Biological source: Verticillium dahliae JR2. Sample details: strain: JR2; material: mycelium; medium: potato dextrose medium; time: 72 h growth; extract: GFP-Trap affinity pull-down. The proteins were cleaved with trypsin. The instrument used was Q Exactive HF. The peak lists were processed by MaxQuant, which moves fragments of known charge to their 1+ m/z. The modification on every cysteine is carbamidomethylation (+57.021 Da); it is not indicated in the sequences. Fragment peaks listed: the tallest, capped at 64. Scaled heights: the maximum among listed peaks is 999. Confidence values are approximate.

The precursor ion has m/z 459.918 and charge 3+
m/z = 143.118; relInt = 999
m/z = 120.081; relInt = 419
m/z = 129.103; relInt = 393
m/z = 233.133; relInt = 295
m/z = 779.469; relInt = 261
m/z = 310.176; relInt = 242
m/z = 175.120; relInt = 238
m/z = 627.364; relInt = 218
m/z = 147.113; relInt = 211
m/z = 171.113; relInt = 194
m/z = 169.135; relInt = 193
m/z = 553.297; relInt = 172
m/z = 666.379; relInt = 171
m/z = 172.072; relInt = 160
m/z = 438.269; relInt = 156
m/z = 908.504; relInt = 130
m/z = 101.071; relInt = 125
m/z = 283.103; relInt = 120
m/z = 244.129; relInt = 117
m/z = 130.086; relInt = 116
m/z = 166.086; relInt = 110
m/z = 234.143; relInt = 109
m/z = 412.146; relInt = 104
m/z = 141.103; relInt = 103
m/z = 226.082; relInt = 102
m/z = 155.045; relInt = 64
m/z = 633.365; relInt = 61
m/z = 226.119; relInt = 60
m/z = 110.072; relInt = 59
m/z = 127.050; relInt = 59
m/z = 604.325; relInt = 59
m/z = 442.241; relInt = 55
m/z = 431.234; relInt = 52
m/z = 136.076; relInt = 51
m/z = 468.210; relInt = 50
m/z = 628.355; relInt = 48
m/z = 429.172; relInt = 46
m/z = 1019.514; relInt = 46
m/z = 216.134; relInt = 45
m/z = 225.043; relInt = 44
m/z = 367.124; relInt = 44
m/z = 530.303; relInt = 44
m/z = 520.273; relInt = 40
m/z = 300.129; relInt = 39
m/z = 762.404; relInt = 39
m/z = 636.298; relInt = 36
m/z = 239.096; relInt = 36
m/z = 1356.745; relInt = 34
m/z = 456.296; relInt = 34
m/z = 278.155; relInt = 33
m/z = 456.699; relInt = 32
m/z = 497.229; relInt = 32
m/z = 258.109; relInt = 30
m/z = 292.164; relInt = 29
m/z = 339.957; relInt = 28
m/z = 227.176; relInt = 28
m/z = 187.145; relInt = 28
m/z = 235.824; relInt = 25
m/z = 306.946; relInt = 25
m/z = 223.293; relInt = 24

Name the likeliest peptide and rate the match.
AVGNQELLDKYK
Match confidence: firm, 99%
Lower-ranked matches: none in contention

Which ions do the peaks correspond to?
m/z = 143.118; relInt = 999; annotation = a2
m/z = 120.081; relInt = 419; annotation = n/a
m/z = 129.103; relInt = 393; annotation = y1-H2O
m/z = 233.133; relInt = 295; annotation = n/a
m/z = 779.469; relInt = 261; annotation = y6
m/z = 310.176; relInt = 242; annotation = y2
m/z = 175.120; relInt = 238; annotation = n/a
m/z = 627.364; relInt = 218; annotation = n/a
m/z = 147.113; relInt = 211; annotation = y1
m/z = 171.113; relInt = 194; annotation = b2
m/z = 169.135; relInt = 193; annotation = n/a
m/z = 553.297; relInt = 172; annotation = y4
m/z = 666.379; relInt = 171; annotation = y5
m/z = 172.072; relInt = 160; annotation = n/a
m/z = 438.269; relInt = 156; annotation = y3
m/z = 908.504; relInt = 130; annotation = y7
m/z = 101.071; relInt = 125; annotation = imm(Q)
m/z = 283.103; relInt = 120; annotation = n/a
m/z = 244.129; relInt = 117; annotation = n/a
m/z = 130.086; relInt = 116; annotation = y1-NH3
m/z = 166.086; relInt = 110; annotation = n/a
m/z = 234.143; relInt = 109; annotation = n/a
m/z = 412.146; relInt = 104; annotation = n/a
m/z = 141.103; relInt = 103; annotation = n/a
m/z = 226.082; relInt = 102; annotation = n/a
m/z = 155.045; relInt = 64; annotation = n/a
m/z = 633.365; relInt = 61; annotation = n/a
m/z = 226.119; relInt = 60; annotation = n/a
m/z = 110.072; relInt = 59; annotation = n/a
m/z = 127.050; relInt = 59; annotation = n/a
m/z = 604.325; relInt = 59; annotation = y10++
m/z = 442.241; relInt = 55; annotation = n/a
m/z = 431.234; relInt = 52; annotation = n/a
m/z = 136.076; relInt = 51; annotation = imm(Y)
m/z = 468.210; relInt = 50; annotation = n/a
m/z = 628.355; relInt = 48; annotation = n/a
m/z = 429.172; relInt = 46; annotation = int. GNQE
m/z = 1019.514; relInt = 46; annotation = n/a
m/z = 216.134; relInt = 45; annotation = n/a
m/z = 225.043; relInt = 44; annotation = n/a
m/z = 367.124; relInt = 44; annotation = n/a
m/z = 530.303; relInt = 44; annotation = n/a
m/z = 520.273; relInt = 40; annotation = int. LDKY
m/z = 300.129; relInt = 39; annotation = int. GNQ
m/z = 762.404; relInt = 39; annotation = n/a
m/z = 636.298; relInt = 36; annotation = n/a
m/z = 239.096; relInt = 36; annotation = n/a
m/z = 1356.745; relInt = 34; annotation = n/a
m/z = 456.296; relInt = 34; annotation = n/a
m/z = 278.155; relInt = 33; annotation = n/a
m/z = 456.699; relInt = 32; annotation = n/a
m/z = 497.229; relInt = 32; annotation = n/a
m/z = 258.109; relInt = 30; annotation = n/a
m/z = 292.164; relInt = 29; annotation = y2-H2O
m/z = 339.957; relInt = 28; annotation = n/a
m/z = 227.176; relInt = 28; annotation = n/a
m/z = 187.145; relInt = 28; annotation = n/a
m/z = 235.824; relInt = 25; annotation = n/a
m/z = 306.946; relInt = 25; annotation = n/a
m/z = 223.293; relInt = 24; annotation = n/a

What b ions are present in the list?
b2.

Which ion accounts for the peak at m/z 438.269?
Identity of m/z 438.269: y3 - the last 3 residues (KYK), charge 1+.

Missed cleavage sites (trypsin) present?
The enzyme failed to cut after K10, giving a count of 1.